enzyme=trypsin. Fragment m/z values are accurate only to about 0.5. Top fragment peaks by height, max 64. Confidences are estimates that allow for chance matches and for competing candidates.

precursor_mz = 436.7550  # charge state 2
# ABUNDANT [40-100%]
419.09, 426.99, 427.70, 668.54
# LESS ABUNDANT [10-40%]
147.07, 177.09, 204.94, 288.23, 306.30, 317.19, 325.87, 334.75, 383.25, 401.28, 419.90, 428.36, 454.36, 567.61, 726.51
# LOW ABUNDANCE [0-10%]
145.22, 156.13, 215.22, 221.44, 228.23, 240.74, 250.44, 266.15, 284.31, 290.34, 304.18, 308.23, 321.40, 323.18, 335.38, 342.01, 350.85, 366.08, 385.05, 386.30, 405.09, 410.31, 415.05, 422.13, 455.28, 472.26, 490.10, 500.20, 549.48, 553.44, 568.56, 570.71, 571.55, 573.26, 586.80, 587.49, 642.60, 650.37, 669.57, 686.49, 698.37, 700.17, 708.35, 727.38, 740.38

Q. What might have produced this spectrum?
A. GFTLAVHK
Confidence: 99%

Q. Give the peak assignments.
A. 427.70 -> precursor-H2O++; 668.54 -> y6+; 419.09 -> b4+; 567.61 -> y5+; 334.75 -> y6++; 325.87 -> y6-H2O++; 454.36 -> y4+; 726.51 -> b7+; 419.90 -> b4+ isotope; 177.09 -> a2+; 288.23 -> b3-H2O+; 306.30 -> b3+; 401.28 -> b4-H2O+; 383.25 -> y3+; 147.07 -> y1+; 204.94 -> b2+; 650.37 -> y6-H2O+; 669.57 -> y6+ isotope; 568.56 -> y5+ isotope; 727.38 -> b7+ isotope; 455.28 -> y4+ isotope; 472.26 -> b5-H2O+; 708.35 -> b7-H2O+

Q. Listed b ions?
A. b2, b3, b4 and b7.